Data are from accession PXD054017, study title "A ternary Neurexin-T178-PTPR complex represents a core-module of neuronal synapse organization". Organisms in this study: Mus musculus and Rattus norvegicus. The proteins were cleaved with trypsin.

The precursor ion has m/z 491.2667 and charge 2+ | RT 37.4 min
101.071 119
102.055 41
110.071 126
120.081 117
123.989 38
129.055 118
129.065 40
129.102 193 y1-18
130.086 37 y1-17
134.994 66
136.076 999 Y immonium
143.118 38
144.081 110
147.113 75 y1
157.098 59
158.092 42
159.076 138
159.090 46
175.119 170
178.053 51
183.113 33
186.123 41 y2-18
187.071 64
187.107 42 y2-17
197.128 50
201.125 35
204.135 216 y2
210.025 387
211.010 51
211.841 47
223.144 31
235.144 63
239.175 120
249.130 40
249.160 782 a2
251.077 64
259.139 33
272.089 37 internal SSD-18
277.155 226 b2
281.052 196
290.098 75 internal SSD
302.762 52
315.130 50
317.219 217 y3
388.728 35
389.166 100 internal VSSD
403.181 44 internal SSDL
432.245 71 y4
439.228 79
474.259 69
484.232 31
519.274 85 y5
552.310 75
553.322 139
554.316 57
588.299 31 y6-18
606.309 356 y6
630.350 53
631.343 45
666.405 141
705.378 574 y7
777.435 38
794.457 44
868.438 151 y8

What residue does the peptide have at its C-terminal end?
Lysine [K].

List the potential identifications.
1. LYVSSDLGK [0.99]

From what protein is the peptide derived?
VPS10 domain-containing receptor SorCS2 (Sorcs2, Q9EPR5, Mus musculus), residues 272 to 280; it is shared, with other genes numbering 1.

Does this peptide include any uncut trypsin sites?
No missed cleavages.

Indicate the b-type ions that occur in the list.
b2.